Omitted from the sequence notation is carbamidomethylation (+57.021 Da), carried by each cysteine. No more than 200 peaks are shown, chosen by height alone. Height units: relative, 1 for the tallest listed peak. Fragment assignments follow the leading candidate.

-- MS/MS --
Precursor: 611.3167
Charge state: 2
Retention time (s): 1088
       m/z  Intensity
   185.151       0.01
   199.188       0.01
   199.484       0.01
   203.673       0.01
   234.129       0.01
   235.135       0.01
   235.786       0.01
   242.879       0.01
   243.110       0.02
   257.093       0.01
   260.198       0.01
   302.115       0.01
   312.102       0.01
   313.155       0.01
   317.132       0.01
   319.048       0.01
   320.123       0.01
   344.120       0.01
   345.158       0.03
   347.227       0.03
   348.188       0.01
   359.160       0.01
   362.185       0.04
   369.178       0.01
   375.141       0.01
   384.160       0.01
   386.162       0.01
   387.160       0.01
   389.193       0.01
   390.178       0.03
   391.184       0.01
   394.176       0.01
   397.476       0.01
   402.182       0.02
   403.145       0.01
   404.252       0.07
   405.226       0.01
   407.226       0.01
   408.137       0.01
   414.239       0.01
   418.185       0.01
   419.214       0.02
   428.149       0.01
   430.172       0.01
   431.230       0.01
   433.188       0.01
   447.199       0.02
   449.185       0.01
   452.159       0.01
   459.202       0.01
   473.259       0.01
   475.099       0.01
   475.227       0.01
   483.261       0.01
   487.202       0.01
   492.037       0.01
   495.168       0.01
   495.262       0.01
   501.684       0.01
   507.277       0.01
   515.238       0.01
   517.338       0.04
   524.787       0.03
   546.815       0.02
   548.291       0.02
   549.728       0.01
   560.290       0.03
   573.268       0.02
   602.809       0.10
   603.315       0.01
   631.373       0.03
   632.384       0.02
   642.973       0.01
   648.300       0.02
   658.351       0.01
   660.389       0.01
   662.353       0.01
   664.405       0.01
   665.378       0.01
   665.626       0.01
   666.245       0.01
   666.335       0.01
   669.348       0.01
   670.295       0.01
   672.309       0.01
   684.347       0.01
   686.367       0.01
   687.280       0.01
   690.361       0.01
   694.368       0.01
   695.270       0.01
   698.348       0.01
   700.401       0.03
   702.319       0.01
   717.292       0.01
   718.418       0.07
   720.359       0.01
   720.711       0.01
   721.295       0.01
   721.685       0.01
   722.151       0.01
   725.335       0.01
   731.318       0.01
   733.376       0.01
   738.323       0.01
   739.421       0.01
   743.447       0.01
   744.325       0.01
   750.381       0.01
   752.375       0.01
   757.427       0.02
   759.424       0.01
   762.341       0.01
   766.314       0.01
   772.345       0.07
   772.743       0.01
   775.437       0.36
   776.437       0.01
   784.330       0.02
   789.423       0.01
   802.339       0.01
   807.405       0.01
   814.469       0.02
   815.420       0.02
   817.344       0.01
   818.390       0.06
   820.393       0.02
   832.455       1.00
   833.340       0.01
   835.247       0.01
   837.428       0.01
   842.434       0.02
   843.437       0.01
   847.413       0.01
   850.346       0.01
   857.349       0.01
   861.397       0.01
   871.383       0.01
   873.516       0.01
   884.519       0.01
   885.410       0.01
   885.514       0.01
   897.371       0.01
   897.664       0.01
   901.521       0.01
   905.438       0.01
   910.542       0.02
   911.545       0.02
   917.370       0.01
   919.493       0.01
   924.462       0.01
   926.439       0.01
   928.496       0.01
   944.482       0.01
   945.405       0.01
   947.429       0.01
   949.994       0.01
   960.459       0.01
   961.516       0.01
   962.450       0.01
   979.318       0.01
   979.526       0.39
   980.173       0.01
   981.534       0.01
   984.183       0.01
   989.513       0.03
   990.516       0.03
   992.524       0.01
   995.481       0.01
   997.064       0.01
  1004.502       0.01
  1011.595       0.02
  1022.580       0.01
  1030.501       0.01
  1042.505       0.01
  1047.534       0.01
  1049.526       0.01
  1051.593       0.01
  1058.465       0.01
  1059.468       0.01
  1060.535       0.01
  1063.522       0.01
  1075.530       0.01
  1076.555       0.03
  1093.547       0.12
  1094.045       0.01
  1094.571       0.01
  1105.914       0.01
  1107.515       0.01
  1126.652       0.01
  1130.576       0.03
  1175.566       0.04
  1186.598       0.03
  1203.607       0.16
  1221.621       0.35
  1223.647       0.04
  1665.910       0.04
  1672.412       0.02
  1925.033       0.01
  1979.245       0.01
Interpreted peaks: 832.455 = y9, 979.526 = y10, 775.437 = y8, 1221.621 = precursor, 1093.547 = y11, 602.809 = precursor-17^2+, 404.252 = y4, 718.418 = y7, 818.390 = b9, 362.185 = a4, 517.338 = y5, 1076.555 = y11-17, 631.373 = y6, 700.401 = y7-18, 347.227 = y3, 390.178 = b4, 447.199 = b5, 757.427 = y8-18, 243.110 = b3, 815.420 = y9-17, 961.516 = y10-18, 603.315 = precursor-17^2+ 13C, 776.437 = y8 13C, 945.405 = b11-17, 430.172 = b5-17, 260.198 = y2, 487.202 = b6-17, 687.280 = b8-18, 1075.530 = b12, 962.450 = b11, 391.184 = b4 13C
Putative peptide: GANFGGSNIGSIK
Confidence in the match: 99%
Calculated monoisotopic mass: 1220.6149 Da
Precursor error: +3.2 ppm
Intensity explained: 62%
Bonds covered: 11 of 12
Measured neutral mass: 1220.619 Da
Order not shown by the fragments: G1-A2

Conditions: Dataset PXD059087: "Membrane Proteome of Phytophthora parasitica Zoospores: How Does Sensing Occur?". Species sampled: Phytophthora nicotianae. Experimental condition: material: zoospore flagella membrane fraction; time: zoospore stage; medium: V8 liquid medium, then 2% water agar for 7 days, zoospores released in water; extract: membrane-enriched (Mem-PER), SDS-PAGE gel band in-gel tryptic digest. Digestion was done with trypsin. Mass spectrometer used: timsTOF Pro.